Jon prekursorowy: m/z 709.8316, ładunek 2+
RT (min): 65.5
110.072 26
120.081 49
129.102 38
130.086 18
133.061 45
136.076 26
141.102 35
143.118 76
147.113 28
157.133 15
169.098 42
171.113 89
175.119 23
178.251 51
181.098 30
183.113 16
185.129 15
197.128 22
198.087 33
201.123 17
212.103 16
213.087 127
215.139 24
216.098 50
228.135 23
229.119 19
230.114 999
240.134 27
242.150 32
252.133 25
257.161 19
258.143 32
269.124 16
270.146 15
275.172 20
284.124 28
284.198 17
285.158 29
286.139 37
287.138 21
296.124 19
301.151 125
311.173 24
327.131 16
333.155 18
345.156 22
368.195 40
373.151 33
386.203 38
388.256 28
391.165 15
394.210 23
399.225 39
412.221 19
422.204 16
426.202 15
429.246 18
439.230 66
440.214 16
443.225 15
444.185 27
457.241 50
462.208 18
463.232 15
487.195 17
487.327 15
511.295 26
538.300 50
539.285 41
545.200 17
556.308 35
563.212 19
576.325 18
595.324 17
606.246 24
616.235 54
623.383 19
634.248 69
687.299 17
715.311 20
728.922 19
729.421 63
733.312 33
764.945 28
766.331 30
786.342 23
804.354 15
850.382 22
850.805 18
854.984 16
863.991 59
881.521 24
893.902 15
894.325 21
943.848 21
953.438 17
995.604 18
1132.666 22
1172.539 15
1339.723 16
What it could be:
1) GLNTAVGDEGGFAPN (confidence 0.99)
Modified residues: none
Intensity explained: 57%
Peptide ends: one end was not made by the enzyme
Marked peaks: imm. F = 120.081 | y1 = 133.061 | int AP-CO = 141.102 | a2 = 143.118 | int AP = 169.098 | b2 = 171.113 | int NT-H2O = 198.087 | y2-H2O = 212.103 | y2-NH3 = 213.087 | int NT = 216.098 | int LN = 228.135 | y2 = 230.114 | a3 = 257.161 | int NTA-H2O = 269.124 | y3-NH3 = 284.124 | b3 = 285.158 | int NTA = 287.138 | y3 = 301.151 | int GGFA = 333.155 | b4-H2O = 368.195 | b4 = 386.203 | int EGGF = 391.165 | a5 = 429.246 | b5-H2O = 439.230 | b5-NH3 = 440.214 | b5 = 457.241 | b6-H2O = 538.300 | b6-NH3 = 539.285 | b6 = 556.308 | b7-H2O = 595.324 | b11-H2O = 953.438

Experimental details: The sample analysed here came from Moorella thermoacetica ATCC 39073. Recorded for this sample: strain: ATCC 39073. Cleavage enzyme: trypsin. The peptide ions were fragmented by HCD; the mass spectrometer was Orbitrap Fusion Lumos.